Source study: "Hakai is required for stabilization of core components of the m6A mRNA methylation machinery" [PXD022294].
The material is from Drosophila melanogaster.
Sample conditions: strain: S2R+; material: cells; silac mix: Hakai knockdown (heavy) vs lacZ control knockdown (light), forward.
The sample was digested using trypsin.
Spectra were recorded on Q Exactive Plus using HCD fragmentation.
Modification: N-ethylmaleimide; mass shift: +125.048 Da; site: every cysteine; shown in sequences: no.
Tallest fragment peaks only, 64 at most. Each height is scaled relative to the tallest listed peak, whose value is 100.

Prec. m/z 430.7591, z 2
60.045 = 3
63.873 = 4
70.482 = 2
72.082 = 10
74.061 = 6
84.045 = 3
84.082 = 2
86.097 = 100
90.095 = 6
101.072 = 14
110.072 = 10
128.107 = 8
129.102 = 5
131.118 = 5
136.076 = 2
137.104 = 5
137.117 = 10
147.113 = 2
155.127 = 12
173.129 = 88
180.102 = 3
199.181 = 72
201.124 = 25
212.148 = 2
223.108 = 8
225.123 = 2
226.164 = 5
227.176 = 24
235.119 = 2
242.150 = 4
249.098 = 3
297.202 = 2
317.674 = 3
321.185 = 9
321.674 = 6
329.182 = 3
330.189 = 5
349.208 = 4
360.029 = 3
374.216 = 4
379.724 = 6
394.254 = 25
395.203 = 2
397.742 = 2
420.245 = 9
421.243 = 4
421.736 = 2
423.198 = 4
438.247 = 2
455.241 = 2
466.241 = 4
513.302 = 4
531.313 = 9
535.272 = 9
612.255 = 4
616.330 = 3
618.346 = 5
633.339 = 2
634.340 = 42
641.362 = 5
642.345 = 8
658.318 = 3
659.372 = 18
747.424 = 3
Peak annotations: 86.10 [Imm-L/I] | 199.18 [a(2)] | 634.34 [y(6)] | 227.18 [b(2)] | 155.13 [y(1)] | 137.12 [y(1)-H2O] | 110.07 [Imm-H] | 72.08 [Imm-V] | 535.27 [y(5)] | 420.25 [y(4)] | 423.20 [VDAH internal] | 374.22 [y(7) 2+] | 349.21 [y(3)] | 616.33 [y(6)-H2O] | 317.67 [y(6) 2+] | 747.42 [y(7)] | 212.15 [y(2)]
Assignment: LIVDAHGK[+8.0142] (0.99)
Modifications: a heavy SILAC label on K8 | Chemical formula: C32[13C]6H65N9[15N]2O11 | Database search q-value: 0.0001 | Protein: T-complex protein 1 subunit eta (CCT7, Q9VHL2) | Location: 47-54 | Protein's organism: Drosophila melanogaster | Measured neutral mass: 859.504 Da